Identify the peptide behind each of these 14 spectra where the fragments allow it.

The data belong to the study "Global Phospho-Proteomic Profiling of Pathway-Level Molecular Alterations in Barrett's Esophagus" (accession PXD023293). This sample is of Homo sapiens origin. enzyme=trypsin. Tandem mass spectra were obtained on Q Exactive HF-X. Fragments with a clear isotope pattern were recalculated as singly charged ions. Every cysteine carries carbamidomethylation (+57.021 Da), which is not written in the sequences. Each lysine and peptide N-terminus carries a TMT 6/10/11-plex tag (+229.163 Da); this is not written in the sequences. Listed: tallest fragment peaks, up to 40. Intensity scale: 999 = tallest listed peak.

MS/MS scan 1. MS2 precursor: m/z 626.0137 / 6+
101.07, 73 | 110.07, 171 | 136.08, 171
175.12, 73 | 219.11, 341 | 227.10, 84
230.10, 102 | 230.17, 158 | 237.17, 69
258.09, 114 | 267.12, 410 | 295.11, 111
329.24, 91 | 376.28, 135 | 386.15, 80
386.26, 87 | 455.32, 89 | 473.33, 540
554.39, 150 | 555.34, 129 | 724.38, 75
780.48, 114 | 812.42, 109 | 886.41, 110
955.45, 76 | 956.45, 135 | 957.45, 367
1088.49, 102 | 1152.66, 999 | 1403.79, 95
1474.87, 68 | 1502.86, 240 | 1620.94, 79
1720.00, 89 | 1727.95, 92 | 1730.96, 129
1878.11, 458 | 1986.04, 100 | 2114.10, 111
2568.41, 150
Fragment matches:
* 376.28 = y1
* 473.33 = y2
* 237.17 = y2 2+
* 329.24 = b1
* 555.34 = b3
* 812.42 = b5
* 1403.79 = b8
* 1502.86 = b9
* 1986.04 = b13
* 2114.10 = b14
* 2568.41 = b16
* 455.32 = y2-H2O
* 1474.87 = a9
* 386.15 = int. PCQ
* 554.39 = int. PKV
* 780.48 = int. PKVPE
* 101.07 = immonium Q
* 110.07 = immonium H
* 230.17 = whole tag
Interpretation: VPEPCHPKVPEPCQPKVPEPCQPK
Probability: 90%
Chemical formula: C156[13C]16H276N38[15N]4O44S3

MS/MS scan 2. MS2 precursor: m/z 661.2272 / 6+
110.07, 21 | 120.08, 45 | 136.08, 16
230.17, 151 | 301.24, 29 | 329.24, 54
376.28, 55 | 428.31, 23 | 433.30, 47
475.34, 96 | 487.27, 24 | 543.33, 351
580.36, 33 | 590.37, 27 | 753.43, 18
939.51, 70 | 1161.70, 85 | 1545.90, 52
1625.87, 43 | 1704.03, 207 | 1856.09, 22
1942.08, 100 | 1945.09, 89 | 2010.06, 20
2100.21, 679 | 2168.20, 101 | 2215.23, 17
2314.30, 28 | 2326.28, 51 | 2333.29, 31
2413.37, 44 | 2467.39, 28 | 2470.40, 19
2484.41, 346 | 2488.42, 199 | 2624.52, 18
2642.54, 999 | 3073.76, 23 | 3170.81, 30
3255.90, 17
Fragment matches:
* 376.28 = y1
* 433.30 = y2
* 580.36 = y3
* 487.27 = b3
* 3073.76 = b20
* 3170.81 = b21
* 110.07 = immonium H
* 120.08 = immonium F
* 230.17 = whole tag
Interpretation: AADLQLEMTQKPHKKPGPGEPLVFGK
Probability: 60%

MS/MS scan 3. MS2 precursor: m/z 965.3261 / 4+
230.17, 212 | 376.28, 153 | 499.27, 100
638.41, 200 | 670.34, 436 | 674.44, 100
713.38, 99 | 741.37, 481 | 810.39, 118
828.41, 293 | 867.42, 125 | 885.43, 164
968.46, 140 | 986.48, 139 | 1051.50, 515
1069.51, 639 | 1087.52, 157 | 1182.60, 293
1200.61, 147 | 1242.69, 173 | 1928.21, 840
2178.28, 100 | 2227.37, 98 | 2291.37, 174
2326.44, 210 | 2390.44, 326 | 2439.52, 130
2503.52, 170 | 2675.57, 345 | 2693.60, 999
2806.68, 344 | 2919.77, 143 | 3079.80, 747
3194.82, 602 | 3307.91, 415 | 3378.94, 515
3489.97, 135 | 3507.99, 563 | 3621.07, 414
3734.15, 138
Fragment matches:
* 376.28 = y1
* 674.44 = y4
* 1242.69 = y9
* 2178.28 = b13
* 2291.37 = b14
* 2390.44 = b15
* 2503.52 = b16
* 2227.37 = b14-CH4SO
* 2326.44 = b15-CH4SO
* 2439.52 = b16-CH4SO
* 230.17 = whole tag
Interpretation: VLEIPYKGKDLSM(ox)IVLLPNEIDGLQK
Probability: 90%
Chemical formula: C166[13C]16H305N35[15N]4O48S

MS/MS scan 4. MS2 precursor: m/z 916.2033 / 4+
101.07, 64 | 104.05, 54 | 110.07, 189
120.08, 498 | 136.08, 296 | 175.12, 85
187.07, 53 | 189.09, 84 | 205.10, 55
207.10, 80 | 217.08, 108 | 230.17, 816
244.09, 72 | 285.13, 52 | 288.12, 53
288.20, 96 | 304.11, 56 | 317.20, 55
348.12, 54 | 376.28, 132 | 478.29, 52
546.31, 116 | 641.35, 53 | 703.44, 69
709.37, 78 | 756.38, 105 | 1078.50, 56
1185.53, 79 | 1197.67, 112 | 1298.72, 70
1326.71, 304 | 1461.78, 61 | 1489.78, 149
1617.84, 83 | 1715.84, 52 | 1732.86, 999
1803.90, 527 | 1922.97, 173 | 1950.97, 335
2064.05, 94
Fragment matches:
* 175.12 = y1
* 288.20 = y2
* 478.29 = b2
* 641.35 = b3
* 756.38 = b4
* 1185.53 = b8
* 101.07 = immonium Q
* 104.05 = immonium M
* 110.07 = immonium H
* 120.08 = immonium F
* 136.08 = immonium Y
* 230.17 = whole tag
Interpretation: FTYDQDGEPIQTFHFQAPTMATYQVVELR
Probability: 60%

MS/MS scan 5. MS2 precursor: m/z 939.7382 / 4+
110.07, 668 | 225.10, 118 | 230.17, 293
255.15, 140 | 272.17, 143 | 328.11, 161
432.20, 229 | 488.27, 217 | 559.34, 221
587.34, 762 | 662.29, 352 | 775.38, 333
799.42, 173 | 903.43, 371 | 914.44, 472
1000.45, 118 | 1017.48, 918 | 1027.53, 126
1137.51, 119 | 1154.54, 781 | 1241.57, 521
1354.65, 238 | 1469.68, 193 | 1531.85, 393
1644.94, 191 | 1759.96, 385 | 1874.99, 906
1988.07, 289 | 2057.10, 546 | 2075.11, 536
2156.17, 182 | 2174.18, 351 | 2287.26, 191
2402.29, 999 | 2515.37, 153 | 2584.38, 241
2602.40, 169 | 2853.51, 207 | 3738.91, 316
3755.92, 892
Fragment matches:
* 272.17 = y2
* 432.20 = y3
* 662.29 = y5
* 775.38 = y6
* 903.43 = y7
* 1017.48 = y8
* 1154.54 = y9
* 1241.57 = y10
* 1354.65 = y11
* 1469.68 = y12
* 488.27 = b3
* 587.34 = b4
* 799.42 = b6
* 914.44 = b7
* 1027.53 = b8
* 1531.85 = b10
* 1644.94 = b11
* 1759.96 = b12
* 1874.99 = b13
* 1988.07 = b14
* 2075.11 = b15
* 2174.18 = b16
* 2287.26 = b17
* 2402.29 = b18
* 2515.37 = b19
* 2602.40 = b20
* 2853.51 = b22
* 255.15 = y2-NH3
* 1000.45 = y8-NH3
* 1137.51 = y9-NH3
* 2057.10 = b15-H2O
* 2156.17 = b16-H2O
* 2584.38 = b20-H2O
* 559.34 = a4
* 3755.92 = p
* 225.10 = int. SH
* 328.11 = int. PDD
* 110.07 = immonium H
* 230.17 = whole tag
Interpretation: NSGVPDDIFKLDDLSVLDLSHNQLTECPR
Probability: 99%
Chemical formula: C157[13C]8H265N41[15N]2O54S

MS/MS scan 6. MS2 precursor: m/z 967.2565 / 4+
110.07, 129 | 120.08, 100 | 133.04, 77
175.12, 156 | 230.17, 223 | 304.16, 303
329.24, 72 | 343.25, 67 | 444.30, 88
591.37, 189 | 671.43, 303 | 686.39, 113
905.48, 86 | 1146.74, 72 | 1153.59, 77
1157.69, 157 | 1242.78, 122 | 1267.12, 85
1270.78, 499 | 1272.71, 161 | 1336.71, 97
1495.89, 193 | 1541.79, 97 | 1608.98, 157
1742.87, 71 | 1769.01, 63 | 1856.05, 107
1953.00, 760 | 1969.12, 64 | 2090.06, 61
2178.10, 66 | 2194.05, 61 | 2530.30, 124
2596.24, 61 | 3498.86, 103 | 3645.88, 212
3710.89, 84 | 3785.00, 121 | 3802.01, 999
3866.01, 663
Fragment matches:
* 175.12 = y1
* 304.16 = y2
* 1336.71 = y10
* 2596.24 = y23
* 329.24 = b1
* 686.39 = b4
* 1157.69 = b6
* 1270.78 = b7
* 1495.89 = b10
* 1608.98 = b11
* 1769.01 = b12
* 1856.05 = b13
* 1969.12 = b14
* 2530.30 = b20
* 1272.71 = y10-CH4SO
* 2194.05 = y19-CH4SO
* 3498.86 = b28-CH4SO
* 1242.78 = a7
* 3866.01 = p
* 133.04 = immonium C(cam)
* 230.17 = whole tag
Interpretation: VLEDNKLPGAICSLTCGGADIGTAM(ox)AKDER
Probability: 90%
Chemical formula: C154[13C]12H280N41[15N]3O54S3

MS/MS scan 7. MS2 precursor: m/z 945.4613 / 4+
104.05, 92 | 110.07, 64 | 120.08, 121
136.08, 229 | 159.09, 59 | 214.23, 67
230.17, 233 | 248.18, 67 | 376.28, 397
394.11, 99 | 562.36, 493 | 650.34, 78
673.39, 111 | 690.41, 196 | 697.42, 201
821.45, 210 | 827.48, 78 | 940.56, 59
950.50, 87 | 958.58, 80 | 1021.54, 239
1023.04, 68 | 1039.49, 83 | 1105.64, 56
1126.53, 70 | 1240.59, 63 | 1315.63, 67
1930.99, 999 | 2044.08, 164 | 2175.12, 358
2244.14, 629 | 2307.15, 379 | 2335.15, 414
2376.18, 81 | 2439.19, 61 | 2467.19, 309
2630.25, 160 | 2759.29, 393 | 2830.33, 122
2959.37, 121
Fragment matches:
* 376.28 = y1
* 562.36 = y2
* 690.41 = y3
* 821.45 = y4
* 950.50 = y5
* 1021.54 = y6
* 697.42 = b4
* 1930.99 = b12
* 2044.08 = b13
* 2175.12 = b14
* 2335.15 = b15
* 673.39 = y3-NH3
* 2307.15 = a15
* 104.05 = immonium M
* 136.08 = immonium Y
* 159.09 = immonium W
* 230.17 = whole tag
Interpretation: RVPDITECKEEDIMCMYEAEMQWK
Probability: 90%
Chemical formula: C154[13C]12H263N36[15N]3O50S5

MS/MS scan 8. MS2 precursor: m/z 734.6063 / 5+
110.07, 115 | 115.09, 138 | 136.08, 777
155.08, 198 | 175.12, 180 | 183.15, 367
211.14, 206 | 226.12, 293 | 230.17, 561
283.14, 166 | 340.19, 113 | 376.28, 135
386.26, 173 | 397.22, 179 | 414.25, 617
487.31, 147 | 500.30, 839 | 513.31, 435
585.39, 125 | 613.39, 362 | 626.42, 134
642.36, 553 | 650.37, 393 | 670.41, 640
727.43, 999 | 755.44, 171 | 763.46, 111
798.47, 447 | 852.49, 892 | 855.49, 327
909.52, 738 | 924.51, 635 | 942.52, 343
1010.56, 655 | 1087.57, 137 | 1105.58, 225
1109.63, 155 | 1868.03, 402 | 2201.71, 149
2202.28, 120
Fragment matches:
* 175.12 = y1
* 414.25 = y4
* 513.31 = y5
* 642.36 = y6
* 755.44 = y7
* 852.49 = y8
* 909.52 = y9
* 1010.56 = y10
* 1109.63 = y11
* 386.26 = b2
* 500.30 = b3
* 613.39 = b4
* 670.41 = b5
* 727.43 = b6
* 798.47 = b7
* 855.49 = b8
* 942.52 = b9
* 1105.58 = b10
* 1868.03 = b14
* 397.22 = y4-NH3
* 924.51 = b9-H2O
* 1087.57 = b10-H2O
* 585.39 = a4
* 155.08 = int. GP
* 183.15 = int. PL-CO
* 211.14 = int. PL
* 226.12 = int. PQ
* 283.14 = int. GPQ
* 340.19 = int. PIE
* 487.31 = int. EK
* 650.37 = int. YEK
* 763.46 = int. IYEK
* 136.08 = immonium Y
* 230.17 = whole tag
Interpretation: GVNIGGAGSYIYEKPLAEGPQVTGPIEVPAAR
Probability: 99%
Chemical formula: C160[13C]8H268N40[15N]2O49

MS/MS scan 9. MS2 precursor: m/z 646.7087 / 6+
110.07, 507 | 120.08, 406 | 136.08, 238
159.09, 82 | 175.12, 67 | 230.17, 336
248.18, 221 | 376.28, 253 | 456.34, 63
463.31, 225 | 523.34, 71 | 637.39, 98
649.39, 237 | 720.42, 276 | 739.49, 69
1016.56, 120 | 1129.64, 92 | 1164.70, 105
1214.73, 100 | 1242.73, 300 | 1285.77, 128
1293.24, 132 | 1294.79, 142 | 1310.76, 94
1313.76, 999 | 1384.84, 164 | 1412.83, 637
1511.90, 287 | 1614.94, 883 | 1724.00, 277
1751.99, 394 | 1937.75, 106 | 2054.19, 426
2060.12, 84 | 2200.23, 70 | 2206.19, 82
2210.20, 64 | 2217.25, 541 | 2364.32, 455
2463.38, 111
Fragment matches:
* 376.28 = y1
* 523.34 = y2
* 637.39 = y3
* 1294.79 = y7
* 2054.19 = y12
* 2217.25 = y13
* 2364.32 = y14
* 2463.38 = y15
* 456.34 = b2
* 1016.56 = b7
* 1129.64 = b8
* 1242.73 = b9
* 1313.76 = b10
* 1412.83 = b11
* 1511.90 = b12
* 2200.23 = y13-NH3
* 1214.73 = a9
* 1285.77 = a10
* 1384.84 = a11
* 120.08 = immonium F
* 136.08 = immonium Y
* 230.17 = whole tag
Interpretation: IISSDRDLLAVVFYGTEKDKNSVNFK
Probability: 99%
Chemical formula: C165[13C]16H292N38[15N]4O50

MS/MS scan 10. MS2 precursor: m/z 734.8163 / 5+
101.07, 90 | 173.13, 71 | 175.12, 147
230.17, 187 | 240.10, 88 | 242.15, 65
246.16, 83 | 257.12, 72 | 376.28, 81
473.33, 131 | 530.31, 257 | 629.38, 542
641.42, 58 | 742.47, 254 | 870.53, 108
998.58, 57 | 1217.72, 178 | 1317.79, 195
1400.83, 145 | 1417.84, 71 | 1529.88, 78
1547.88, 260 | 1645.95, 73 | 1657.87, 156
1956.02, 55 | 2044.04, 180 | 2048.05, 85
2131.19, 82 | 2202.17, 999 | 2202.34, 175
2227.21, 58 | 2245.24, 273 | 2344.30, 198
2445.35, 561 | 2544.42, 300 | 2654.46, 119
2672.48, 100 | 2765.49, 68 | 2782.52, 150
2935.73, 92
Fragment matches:
* 175.12 = y1
* 2131.19 = y16
* 2245.24 = y17
* 2344.30 = y18
* 2445.35 = y19
* 2544.42 = y20
* 2672.48 = y21
* 530.31 = b3
* 629.38 = b4
* 742.47 = b5
* 870.53 = b6
* 998.58 = b7
* 2227.21 = y17-H2O
* 2654.46 = y21-H2O
* 2782.52 = y22-H2O
* 242.15 = int. LQ
* 257.12 = int. QQ
* 101.07 = immonium Q
* 230.17 = whole tag
Interpretation: QTAVLQQQVTVNTEELKGTEVQLTELRR
Probability: 90%
Chemical formula: C152[13C]8H275N43[15N]2O52

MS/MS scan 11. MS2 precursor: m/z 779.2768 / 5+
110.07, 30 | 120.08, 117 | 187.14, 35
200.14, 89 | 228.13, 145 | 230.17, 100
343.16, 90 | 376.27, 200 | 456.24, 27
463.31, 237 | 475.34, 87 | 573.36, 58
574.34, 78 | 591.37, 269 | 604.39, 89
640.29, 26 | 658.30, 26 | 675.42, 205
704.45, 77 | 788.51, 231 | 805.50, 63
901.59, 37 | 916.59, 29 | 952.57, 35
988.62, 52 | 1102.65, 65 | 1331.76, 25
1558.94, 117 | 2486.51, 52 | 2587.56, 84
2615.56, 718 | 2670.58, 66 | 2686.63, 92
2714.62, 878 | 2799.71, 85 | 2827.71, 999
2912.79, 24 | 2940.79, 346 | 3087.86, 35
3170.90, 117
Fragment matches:
* 376.27 = y1
* 463.31 = y2
* 591.37 = y3
* 704.45 = y4
* 805.50 = y5
* 952.57 = y6
* 916.59 = b4
* 2486.51 = b14
* 2615.56 = b15
* 2714.62 = b16
* 2827.71 = b17
* 2940.79 = b18
* 3087.86 = b19
* 573.36 = y3-H2O
* 574.34 = y3-NH3
* 3170.90 = b20-H2O
* 2587.56 = a15
* 2686.63 = a16
* 2799.71 = a17
* 2912.79 = a18
* 200.14 = int. NL-CO
* 228.13 = int. NL
* 456.24 = int. NLEV
* 120.08 = immonium F
* 230.17 = whole tag
Interpretation: TVEKPPKFTEKGNLEVLLFTIQSK
Probability: 90%
Chemical formula: C167[13C]20H308N35[15N]5O47

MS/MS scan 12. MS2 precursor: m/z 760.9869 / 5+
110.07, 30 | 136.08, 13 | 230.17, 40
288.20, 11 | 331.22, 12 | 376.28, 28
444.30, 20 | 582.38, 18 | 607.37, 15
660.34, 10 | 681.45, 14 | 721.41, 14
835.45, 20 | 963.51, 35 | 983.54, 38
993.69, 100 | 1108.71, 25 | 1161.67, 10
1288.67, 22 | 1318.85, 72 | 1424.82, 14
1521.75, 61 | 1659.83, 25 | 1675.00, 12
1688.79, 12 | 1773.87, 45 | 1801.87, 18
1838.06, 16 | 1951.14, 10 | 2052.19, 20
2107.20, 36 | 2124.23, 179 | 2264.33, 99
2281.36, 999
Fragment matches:
* 376.28 = y1
* 1688.79 = y11
* 1801.87 = y12
* 1659.83 = b13
* 1773.87 = b14
* 110.07 = immonium H
* 136.08 = immonium Y
* 230.17 = whole tag
Interpretation: LNHPVTHVDQSSDNIIIETLNHEHYECK
Probability: 60%

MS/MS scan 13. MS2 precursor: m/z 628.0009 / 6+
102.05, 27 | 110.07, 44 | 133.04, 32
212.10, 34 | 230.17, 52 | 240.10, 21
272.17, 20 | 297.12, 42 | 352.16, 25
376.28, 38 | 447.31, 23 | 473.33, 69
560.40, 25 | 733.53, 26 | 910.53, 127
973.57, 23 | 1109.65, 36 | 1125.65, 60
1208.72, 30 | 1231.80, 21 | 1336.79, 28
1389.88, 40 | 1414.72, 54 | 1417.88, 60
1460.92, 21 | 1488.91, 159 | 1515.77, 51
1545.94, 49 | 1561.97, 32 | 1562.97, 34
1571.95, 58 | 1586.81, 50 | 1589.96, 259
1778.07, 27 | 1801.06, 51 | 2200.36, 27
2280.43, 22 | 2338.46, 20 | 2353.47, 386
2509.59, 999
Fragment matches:
* 272.17 = y2
* 1125.65 = y10
* 1414.72 = y12
* 1515.77 = y13
* 1586.81 = y14
* 1231.80 = b5
* 1417.88 = b6
* 1488.91 = b7
* 1589.96 = b8
* 1801.06 = b10
* 1571.95 = b8-H2O
* 1389.88 = a6
* 1460.92 = a7
* 1561.97 = a8
* 102.05 = immonium E
* 133.04 = immonium C(cam)
* 230.17 = whole tag
* 1562.97 = a8 isotope
Interpretation: KKGETWATPNCSEATCEGNNVISLRPR
Probability: 90%
Chemical formula: C151[13C]12H267N44[15N]3O50S2

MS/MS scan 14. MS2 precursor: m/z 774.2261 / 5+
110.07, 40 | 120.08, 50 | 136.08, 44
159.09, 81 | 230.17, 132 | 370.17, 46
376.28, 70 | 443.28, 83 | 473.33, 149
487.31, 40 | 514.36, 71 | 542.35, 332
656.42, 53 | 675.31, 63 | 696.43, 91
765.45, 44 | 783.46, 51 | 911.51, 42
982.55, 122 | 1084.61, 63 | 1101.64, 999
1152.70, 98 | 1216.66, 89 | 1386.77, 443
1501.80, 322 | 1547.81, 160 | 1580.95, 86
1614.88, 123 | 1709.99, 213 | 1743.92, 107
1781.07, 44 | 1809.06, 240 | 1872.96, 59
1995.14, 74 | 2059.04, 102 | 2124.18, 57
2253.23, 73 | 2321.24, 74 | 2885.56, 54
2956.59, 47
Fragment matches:
* 376.28 = y1
* 473.33 = y2
* 1101.64 = y7
* 1216.66 = y8
* 1386.77 = y10
* 1501.80 = y11
* 1614.88 = y12
* 1743.92 = y13
* 1872.96 = y14
* 2059.04 = y15
* 2885.56 = y20
* 2956.59 = y21
* 443.28 = b2
* 542.35 = b3
* 696.43 = b5
* 783.46 = b6
* 911.51 = b7
* 982.55 = b8
* 1580.95 = b11
* 1709.99 = b12
* 1809.06 = b13
* 1995.14 = b14
* 2124.18 = b15
* 2253.23 = b16
* 1084.61 = y7-NH3
* 765.45 = b6-H2O
* 514.36 = a3
* 1781.07 = a13
* 370.17 = int. PGSQ
* 487.31 = int. KE
* 120.08 = immonium F
* 159.09 = immonium W
* 230.17 = whole tag
Interpretation: VNVPGSQAQLKEVWEELDGLDPNRFNPK
Probability: 99%
Chemical formula: C165[13C]12H279N42[15N]3O51